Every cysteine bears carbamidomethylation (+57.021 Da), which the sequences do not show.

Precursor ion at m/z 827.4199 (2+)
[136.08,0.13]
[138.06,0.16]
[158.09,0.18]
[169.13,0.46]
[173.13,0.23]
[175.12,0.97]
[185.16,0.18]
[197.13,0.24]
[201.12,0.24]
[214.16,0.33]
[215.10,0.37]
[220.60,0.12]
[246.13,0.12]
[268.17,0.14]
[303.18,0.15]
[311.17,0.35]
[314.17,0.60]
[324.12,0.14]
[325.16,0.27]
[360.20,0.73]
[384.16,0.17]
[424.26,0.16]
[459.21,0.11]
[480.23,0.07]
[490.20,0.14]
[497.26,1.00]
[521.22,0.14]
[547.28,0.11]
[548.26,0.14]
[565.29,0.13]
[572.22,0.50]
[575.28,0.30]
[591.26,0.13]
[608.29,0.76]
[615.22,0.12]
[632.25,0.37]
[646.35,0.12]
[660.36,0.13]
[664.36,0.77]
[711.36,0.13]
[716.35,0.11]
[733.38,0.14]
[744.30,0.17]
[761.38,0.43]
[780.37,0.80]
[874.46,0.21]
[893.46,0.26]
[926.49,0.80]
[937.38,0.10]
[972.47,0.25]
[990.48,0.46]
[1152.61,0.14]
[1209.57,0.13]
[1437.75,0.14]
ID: no confident match

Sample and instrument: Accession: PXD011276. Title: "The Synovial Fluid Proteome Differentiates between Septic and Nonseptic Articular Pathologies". The sample is from Equus caballus. The sample: material: synovial fluid; health: osteochondrosis; extract: ProteoMiner low-abundance protein enrichment, on-bead tryptic digest. Cleavage enzyme: trypsin. Tandem mass spectra were obtained on Q Exactive.